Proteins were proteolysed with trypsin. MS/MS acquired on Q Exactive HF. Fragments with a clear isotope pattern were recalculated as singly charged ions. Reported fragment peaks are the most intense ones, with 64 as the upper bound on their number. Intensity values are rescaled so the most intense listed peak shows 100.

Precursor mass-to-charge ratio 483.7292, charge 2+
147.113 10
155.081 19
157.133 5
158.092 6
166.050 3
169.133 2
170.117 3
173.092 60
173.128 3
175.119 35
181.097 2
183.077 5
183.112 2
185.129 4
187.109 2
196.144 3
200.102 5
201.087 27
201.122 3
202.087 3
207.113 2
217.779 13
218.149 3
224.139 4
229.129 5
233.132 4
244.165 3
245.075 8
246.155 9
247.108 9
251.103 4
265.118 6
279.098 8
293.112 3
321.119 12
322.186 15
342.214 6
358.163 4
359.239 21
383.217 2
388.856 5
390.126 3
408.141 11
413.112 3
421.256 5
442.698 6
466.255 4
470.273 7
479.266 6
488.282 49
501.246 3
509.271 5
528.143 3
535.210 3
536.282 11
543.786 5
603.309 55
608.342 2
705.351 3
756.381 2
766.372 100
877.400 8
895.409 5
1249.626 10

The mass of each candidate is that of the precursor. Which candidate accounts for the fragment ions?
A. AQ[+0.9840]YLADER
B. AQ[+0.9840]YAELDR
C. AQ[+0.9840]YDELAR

C, that is, AQ[+0.9840]YDELAR.

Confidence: 0.99
Peak labels:
175.119,y1
246.155,y2
359.239,y3
488.282,y4
603.309,y5
766.372,y6
895.409,y7
201.087,b2
158.092,y1-NH3
229.129,y2-NH3
342.214,y3-NH3
470.273,y4-H2O
877.400,y7-H2O
183.077,b2-H2O
173.092,a2
157.133,int(LA-CO)
185.129,int(LA)
245.075,int(DE)
251.103,int(YD-CO)
265.118,int(Q[+0.9840]Y-CO)
279.098,int(YD)
293.112,int(Q[+0.9840]Y)
358.163,int(DEL)
408.141,int(Q[+0.9840]YD)
202.087,b2 iso1